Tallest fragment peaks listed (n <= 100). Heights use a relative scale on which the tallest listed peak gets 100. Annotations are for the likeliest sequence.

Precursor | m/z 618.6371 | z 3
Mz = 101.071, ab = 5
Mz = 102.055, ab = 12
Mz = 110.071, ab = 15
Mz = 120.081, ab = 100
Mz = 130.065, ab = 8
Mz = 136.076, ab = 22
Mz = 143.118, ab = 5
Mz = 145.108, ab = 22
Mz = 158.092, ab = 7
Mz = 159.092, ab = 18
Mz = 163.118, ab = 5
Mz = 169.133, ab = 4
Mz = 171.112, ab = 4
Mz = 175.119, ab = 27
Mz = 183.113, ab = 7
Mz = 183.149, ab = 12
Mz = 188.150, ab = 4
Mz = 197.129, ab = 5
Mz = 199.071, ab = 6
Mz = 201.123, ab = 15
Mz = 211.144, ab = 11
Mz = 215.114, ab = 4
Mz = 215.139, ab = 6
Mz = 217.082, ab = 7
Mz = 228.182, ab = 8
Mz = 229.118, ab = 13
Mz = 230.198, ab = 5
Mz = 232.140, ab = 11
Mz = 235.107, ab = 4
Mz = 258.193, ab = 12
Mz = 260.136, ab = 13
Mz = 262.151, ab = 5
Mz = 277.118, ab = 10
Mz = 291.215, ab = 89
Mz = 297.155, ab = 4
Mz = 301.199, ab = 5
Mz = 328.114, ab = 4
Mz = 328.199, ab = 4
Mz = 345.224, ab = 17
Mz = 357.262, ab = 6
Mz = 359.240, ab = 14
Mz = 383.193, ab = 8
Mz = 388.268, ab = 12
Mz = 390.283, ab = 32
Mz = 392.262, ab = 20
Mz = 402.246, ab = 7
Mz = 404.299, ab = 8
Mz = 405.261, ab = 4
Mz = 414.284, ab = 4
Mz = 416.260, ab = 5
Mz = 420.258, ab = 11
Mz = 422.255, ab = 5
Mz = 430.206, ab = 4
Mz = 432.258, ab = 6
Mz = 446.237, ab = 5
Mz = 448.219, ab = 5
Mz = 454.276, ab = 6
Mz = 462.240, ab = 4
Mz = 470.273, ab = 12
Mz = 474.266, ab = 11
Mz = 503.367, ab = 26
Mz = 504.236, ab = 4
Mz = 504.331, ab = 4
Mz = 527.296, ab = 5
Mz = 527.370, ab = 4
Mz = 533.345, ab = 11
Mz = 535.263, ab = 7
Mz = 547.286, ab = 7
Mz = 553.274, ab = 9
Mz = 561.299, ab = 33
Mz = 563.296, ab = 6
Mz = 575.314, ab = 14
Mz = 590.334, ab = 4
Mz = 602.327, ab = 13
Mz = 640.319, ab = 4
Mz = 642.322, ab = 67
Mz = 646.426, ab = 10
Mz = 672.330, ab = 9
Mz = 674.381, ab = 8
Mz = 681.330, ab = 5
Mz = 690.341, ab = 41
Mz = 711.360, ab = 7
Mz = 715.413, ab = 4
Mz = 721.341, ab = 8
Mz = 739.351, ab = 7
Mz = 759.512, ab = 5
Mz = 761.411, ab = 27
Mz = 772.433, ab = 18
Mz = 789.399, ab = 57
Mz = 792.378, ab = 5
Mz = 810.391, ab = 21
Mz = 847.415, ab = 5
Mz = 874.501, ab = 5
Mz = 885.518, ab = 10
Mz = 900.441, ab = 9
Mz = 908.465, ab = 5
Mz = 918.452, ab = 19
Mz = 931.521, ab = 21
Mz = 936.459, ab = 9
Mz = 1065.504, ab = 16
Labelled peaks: y1 +R at 175.119, y2 +G at 232.140, y3 +L at 345.224, y4 +E at 474.266, y5 +S at 561.299, y6 +E at 690.341, y8 +EV at 918.452, b1 +(+144.10)-D at 260.136, b3 +PL at 470.273, b4 +G at 527.296, b5 +D at 642.322, b7 +FF at 936.459, b8 +E at 1065.504, y1-NH3 at 158.092, y2-NH3 at 215.114, y3-NH3 at 328.199, y6-H2O at 672.330, y8-H2O at 900.441, a7 at 908.465, internal-PLGD at 383.193, immonium E at 102.055, immonium F at 120.081, intact tag at 145.108
Possible identities:
  (+144.10)-DPLGDFFEVESELGR | high
Mods: an iTRAQ 4-plex tag on the N-terminus
Chemical formula: C80[13C]3H124N19[15N]O28
Monoisotopic mass: 1852.8965 Da
Error: -3.8 ppm
Intensity explained: 36%
Bond coverage: 12 of 14
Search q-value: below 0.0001
Protein match: Calcium/calmodulin-dependent protein kinase type IV (Camk4, P08414)
Protein's organism: Mus musculus
Measured neutral mass: 1852.889 Da

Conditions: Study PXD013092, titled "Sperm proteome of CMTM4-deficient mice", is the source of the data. Sample source (organism): Mus musculus. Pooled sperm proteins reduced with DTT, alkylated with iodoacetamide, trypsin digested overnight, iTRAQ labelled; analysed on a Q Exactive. The sample: material: sperm; itraq mix: Cmtm4 knockout and wild type. Protein digestion was performed with trypsin. Measurements were performed with Q Exactive as the instrument.